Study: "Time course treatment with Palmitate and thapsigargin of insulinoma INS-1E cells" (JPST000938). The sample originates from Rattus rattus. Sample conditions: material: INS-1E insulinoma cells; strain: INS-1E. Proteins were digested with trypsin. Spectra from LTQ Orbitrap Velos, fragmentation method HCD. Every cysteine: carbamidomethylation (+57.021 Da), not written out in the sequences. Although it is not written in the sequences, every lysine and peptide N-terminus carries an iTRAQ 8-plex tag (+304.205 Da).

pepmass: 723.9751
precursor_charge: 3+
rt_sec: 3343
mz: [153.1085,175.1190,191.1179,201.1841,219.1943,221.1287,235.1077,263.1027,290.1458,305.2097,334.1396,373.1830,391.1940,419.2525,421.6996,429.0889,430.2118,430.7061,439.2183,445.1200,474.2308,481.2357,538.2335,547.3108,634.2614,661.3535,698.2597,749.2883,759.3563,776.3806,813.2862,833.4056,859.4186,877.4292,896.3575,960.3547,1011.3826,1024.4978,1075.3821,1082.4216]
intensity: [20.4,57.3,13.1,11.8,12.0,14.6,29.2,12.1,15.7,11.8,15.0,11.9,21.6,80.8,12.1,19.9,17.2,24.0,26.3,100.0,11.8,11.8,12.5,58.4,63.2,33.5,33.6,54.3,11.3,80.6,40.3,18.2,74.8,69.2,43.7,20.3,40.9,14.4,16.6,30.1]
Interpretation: NQNDTFADFDCM[+15.9949]TDR
Probability correct: 99%
Alternative assignments: none
Modified residues: oxidation on M12
Elemental formula: C81[13C]7H132N25[15N]O34S2
Calculated monoisotopic mass: 2168.9046 Da
Backbone bonds with an ion: 14 of 14
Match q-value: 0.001
Protein: Family with sequence similarity 135, member A (Fam135a, A0A8I5ZQV8)
Order not fixed by the main ion series: none
Fragment annotation:
y1	175.12
y2	290.15
y3	391.19
y4	538.23
y5	698.26
y6	813.29
y7	960.35
y8	1075.38
b1	419.25
b2	547.31
b3	661.35
b4	776.38
b5	877.43
b6	1024.50
y3-H2O	373.18
y4-CH4SO	474.23
y5-CH4SO	634.26
y6-CH4SO	749.29
y7-CH4SO	896.36
y8-CH4SO	1011.38
y9-CH4SO	1082.42
b4-NH3	759.36
b5-H2O	859.42
int DF-CO	235.11
int DF	263.10
int FAD	334.14
tag ion	305.21